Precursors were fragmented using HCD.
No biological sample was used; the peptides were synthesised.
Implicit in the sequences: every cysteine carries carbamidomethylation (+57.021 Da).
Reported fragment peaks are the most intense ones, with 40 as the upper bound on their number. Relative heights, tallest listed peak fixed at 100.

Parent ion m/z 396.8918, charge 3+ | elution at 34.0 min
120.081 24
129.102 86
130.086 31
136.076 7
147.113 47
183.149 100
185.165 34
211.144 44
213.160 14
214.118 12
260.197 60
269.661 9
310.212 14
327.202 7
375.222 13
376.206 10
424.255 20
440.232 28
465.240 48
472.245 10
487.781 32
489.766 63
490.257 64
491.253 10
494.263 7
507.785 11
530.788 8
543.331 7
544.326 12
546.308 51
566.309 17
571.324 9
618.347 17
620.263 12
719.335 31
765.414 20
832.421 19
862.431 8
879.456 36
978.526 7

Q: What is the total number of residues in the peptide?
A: Number of residues: 10.

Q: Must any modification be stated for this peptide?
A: Nope.

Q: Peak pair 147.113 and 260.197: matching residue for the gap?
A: The gap comes to 113.084. The residue that fits is leucine or isoleucine (L/I), residue mass 113.084.

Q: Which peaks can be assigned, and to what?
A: 147.113 is y1; 260.197 is y2; 375.222 is y3; 618.347 is y5; 765.414 is y6; 879.456 is y7; 440.232 is y7²⁺; 978.526 is y8; 489.766 is y8²⁺; 546.308 is y9²⁺; 211.144 is b2; 310.212 is b3; 424.255 is b4; 571.324 is b5; 465.240 is b8²⁺; 129.102 is y1-H2O; 130.086 is y1-NH3; 472.245 is y4-H2O; 862.431 is y7-NH3; 183.149 is a2; 543.331 is a5; 185.165 is int. IV-CO; 213.160 is int. IV; 214.118 is int. VN; 327.202 is int. IVN; 120.081 is imm(F)

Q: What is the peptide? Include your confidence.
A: PIVNFKDDLK [0.99]

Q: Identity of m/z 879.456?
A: m/z 879.456: y7, the last 7 residues (NFKDDLK), charge 1+.

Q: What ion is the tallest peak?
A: m/z: 183.149 | Ion: a2 | Description: the first 2 residues (PI), charge 1+, minus CO

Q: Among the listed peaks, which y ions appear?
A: y1, y2, y3, y5, y6, y7, y8 and y9.

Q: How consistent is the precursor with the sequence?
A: Calculated m/z: 396.8923; error: -1.2 ppm.